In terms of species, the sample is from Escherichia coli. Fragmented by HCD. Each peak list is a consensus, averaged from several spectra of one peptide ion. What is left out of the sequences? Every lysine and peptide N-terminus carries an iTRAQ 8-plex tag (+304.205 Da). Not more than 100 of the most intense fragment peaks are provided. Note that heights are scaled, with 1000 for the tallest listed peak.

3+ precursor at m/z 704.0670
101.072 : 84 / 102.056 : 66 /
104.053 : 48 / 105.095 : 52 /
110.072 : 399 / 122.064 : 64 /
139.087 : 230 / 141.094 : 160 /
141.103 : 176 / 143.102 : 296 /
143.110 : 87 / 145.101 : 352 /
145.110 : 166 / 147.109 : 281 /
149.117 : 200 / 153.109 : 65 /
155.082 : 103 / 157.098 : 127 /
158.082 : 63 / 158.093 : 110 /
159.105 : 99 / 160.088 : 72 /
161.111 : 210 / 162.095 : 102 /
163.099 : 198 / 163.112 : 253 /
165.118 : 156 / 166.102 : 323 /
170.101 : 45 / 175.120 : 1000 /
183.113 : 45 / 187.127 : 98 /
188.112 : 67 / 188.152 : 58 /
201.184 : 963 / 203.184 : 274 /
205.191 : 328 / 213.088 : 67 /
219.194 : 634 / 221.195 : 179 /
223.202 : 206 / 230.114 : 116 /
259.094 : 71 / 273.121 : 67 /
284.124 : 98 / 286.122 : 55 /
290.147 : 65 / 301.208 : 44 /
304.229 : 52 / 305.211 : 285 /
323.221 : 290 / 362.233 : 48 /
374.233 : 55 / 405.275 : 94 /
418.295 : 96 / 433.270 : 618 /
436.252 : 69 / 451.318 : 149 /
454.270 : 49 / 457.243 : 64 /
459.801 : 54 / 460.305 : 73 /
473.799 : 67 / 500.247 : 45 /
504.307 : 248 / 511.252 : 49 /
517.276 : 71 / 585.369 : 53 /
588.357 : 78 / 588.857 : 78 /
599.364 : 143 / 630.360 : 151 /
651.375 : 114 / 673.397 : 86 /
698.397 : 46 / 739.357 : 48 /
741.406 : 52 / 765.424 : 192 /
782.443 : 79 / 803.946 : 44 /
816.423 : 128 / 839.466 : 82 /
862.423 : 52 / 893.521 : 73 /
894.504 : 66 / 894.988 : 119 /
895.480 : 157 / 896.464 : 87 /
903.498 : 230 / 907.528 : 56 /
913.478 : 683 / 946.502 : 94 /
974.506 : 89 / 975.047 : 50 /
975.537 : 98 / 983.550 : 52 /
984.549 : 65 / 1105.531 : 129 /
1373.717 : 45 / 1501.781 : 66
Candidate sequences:
- QAFNKPGELNIDR: near certain
Calculated mass: 2109.1792 Da | Intensity explained: 32% | Protein: DNA topoisomerase 1 (topA, P06612) | Protein positions: 149-161 | Organism: Escherichia coli | Order not shown by the fragments: G7-E8, N10-I11
Ions assigned: Imm-Q (101.07), Imm-E (102.06), y1-NH3 (158.09), y1 (175.12), y2-NH3 (273.12), int. PGE (284.12), y2 (290.15), intact tag (305.21), a1 (405.28), b1 (433.27), y8²⁺ (457.24), y4-NH3 (500.25), b2 (504.31), int. PGELN (511.25), y4 (517.28), b5²⁺ (599.36), y5 (630.36), b3 (651.38), y9²⁺ (673.40), p-NH3³⁺ (698.40), b4 (765.42), y11²⁺ (803.95), y7 (816.42), y12²⁺ (839.47), y8-H2O (895.48), y8-NH3 (896.46), y8 (913.48)